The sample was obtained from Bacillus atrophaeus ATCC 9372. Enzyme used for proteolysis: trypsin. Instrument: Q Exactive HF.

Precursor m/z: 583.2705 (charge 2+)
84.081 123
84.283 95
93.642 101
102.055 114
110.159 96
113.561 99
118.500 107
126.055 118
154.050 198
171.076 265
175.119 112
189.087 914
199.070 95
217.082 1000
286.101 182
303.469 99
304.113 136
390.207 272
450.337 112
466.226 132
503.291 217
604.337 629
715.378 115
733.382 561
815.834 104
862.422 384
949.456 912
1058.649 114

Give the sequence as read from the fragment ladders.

Charge 2+ and m/z 583.2705 put the neutral mass of the precursor at 1164.526 Da.

Beginning at water plus a proton (19.018), read the y ions from the C-terminus:
y1 175.119: +156.101 = R
y3 390.207: +215.088 = perhaps N + T, or Q + S (order unknown)
y4 503.291: +113.084 = L/I
y5 604.337: +101.046 = T
y6 733.382: +129.045 = E
y7 862.422: +129.040 = E
y8 949.456: +87.034 = S
Mass difference, last y ion to MH+: 216.08 = perhaps D + T, or E + S (order unknown)

b ions in order from the N-terminus, measured from a proton (1.007):
b2 217.082: +216.075 = perhaps D + T, or E + S (order unknown)
b3 304.113: +87.031 = S

From these steps alone: [216.075]SEETL[215.088]R. Any L could be I.

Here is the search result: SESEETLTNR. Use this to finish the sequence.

The gap of 216.075 is SE, calculated 216.075.
The gap of 215.088 is TN, calculated 215.091.
Total: 1164.526 Da calculated, 1164.526 Da from the precursor.

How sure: 0.99
Labelled peaks: E immonium at 102.055, y1 at 175.119, a2 at 189.087, b2-H2O at 199.070, b2 at 217.082, b3-H2O at 286.101, b3 at 304.113, y3 at 390.207, y8-H2O++ at 466.226, y4 at 503.291, y5 at 604.337, y6-H2O at 715.378, y6 at 733.382, y7 at 862.422, y8 at 949.456